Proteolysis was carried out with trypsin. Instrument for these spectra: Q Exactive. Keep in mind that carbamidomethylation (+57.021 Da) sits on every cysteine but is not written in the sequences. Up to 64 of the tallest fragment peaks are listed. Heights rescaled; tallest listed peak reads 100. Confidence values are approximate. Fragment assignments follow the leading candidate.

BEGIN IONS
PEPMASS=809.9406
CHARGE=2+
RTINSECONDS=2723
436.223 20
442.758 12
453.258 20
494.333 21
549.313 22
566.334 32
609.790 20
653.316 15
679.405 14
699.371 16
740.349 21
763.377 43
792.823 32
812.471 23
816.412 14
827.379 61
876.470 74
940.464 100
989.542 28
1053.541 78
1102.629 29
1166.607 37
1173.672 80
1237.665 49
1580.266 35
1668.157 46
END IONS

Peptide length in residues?
Length: 15 residues.

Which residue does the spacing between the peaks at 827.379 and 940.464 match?
They sit 113.085 apart, and that matches leucine or isoleucine (L/I) (residue mass 113.084).

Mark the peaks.
436.223 -> b5-NH3, 494.333 -> PVALL internal, 549.313 -> b6-NH3, 566.334 -> b6, 653.316 -> y5, 679.405 -> b7, 740.349 -> y6, 763.377 -> y7-CH4SO, 827.379 -> y7, 876.470 -> y8-CH4SO, 940.464 -> y8, 1053.541 -> y9, 1102.629 -> y10-CH4SO, 1166.607 -> b12-H2O, 1173.672 -> y11-CH4SO, 1237.665 -> y11

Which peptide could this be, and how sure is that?
ANPVALLLSSAM[Oxidation]M[Oxidation]LR (99%)

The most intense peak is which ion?
m/z 940.464 is y8: the last 8 residues (LSSAMMLR), charge 1+.